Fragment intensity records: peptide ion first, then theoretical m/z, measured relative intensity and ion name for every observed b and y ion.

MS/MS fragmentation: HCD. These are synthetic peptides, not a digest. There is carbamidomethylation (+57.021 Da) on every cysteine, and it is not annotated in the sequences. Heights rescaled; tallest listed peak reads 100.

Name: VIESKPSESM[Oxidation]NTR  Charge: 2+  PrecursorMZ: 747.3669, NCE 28
[175.119,8] = y1
[213.160,15] = b2
[342.202,9] = b3
[429.234,13] = b4
[469.206,2] = y8^2
[533.253,7] = y9^2
[557.329,16] = b5
[576.769,21] = y10^2
[624.277,5] = y5
[641.291,18] = y11^2
[654.382,1] = b6
[697.833,5] = y12^2
[753.320,2] = y6
[840.352,2] = y7
[870.457,2] = b8
[937.404,100] = y8
[1065.499,3] = y9
[1152.531,6] = y10
[1281.574,5] = y11

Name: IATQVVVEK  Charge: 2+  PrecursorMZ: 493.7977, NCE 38
[147.113,56] = y1
[185.128,74] = b2
[237.650,1] = y4^2
[276.155,60] = y2
[286.176,6] = b3
[351.213,1] = y6^2
[375.224,100] = y3
[401.737,2] = y7^2
[414.235,1] = b4
[474.292,80] = y4
[513.303,2] = b5
[573.361,71] = y5
[701.419,21] = y6
[802.467,38] = y7
[873.504,31] = y8

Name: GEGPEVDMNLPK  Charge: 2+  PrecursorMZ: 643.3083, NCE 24
[147.113,2] = y1
[187.071,9] = b2
[244.093,5] = b3
[244.166,37] = y2
[341.146,1] = b4
[357.250,5] = y3
[470.188,3] = b5
[471.293,4] = y4
[521.766,57] = y9^2
[550.276,100] = y10^2
[569.257,10] = b6
[602.333,8] = y5
[614.798,3] = y11^2
[684.284,2] = b7
[717.360,51] = y6
[815.324,1] = b8
[816.428,25] = y7
[929.367,1] = b9
[945.471,12] = y8
[1099.545,17] = y10

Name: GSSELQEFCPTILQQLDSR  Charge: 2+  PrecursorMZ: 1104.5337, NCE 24
[175.119,5] = y1
[262.151,20] = y2
[361.135,8] = b4
[377.178,16] = y3
[474.219,15] = b5
[490.262,14] = y4
[602.278,15] = b6
[618.321,22] = y5
[665.843,1] = y11^2
[731.321,22] = b7
[746.379,30] = y6
[859.463,57] = y7
[867.928,6] = y14^2
[878.389,25] = b8
[924.470,6] = y15^2
[972.547,8] = y8
[1038.420,25] = b9
[1073.595,5] = y9
[1170.648,100] = y10
[1236.520,3] = b11
[1330.678,60] = y11
[1349.604,7] = b12
[1462.688,4] = b13
[1477.747,31] = y12
[1590.747,3] = b14
[1606.789,20] = y13
[1718.805,3] = b15
[1734.848,7] = y14

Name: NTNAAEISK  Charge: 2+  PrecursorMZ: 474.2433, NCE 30
[147.113,31] = y1
[216.098,60] = b2
[234.145,51] = y2
[347.229,24] = y3
[476.271,38] = y4
[547.309,37] = y5
[618.346,66] = y6
[732.389,100] = y7